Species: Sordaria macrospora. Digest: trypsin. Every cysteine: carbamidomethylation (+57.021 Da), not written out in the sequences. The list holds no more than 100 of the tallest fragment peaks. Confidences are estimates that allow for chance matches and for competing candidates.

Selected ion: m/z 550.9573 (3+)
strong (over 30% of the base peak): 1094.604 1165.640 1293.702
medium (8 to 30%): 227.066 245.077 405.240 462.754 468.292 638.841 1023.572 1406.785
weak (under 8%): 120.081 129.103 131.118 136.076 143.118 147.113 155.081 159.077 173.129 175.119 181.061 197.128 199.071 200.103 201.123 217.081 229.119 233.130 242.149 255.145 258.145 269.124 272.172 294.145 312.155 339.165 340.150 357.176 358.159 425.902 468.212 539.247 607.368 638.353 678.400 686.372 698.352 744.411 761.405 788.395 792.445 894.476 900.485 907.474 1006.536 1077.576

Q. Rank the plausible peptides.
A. {"EDLQAAVDNARPVPR": "confident, 99%"}

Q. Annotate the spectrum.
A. y1 = 175.119, int(PV) = 197.128, int(QA) = 200.103, int(DL-CO) = 201.123, a2 = 217.081, b2-H2O = 227.066, int(DL) = 229.119, int(LQ) = 242.149, b2 = 245.077, y2-NH3 = 255.145, y2 = 272.172, b3-H2O = 340.150, int(DLQ) = 357.176, b3 = 358.159, y7++ = 405.240, y8++ = 462.754, b4-H2O = 468.212, y4 = 468.292, b5-H2O = 539.247, y5-NH3 = 607.368, y12-H2O++ = 638.353, y12-NH3++ = 638.841, y6-NH3 = 678.400, y14++ = 761.405, y7-NH3 = 792.445, y8-NH3 = 907.474, y9-NH3 = 1006.536, y9 = 1023.572, y10-NH3 = 1077.576, y10 = 1094.604, y11 = 1165.640, y12 = 1293.702, y13 = 1406.785

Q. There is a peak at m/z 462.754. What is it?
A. m/z 462.754 is due to y8++, that is, the last 8 residues (DNARPVPR), charge 2+.

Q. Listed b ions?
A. b2 and b3.

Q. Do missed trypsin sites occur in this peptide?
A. Missed cleavages: none.

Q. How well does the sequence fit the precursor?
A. The calculated m/z equals 550.9568; accordingly, the error equals +0.9 ppm.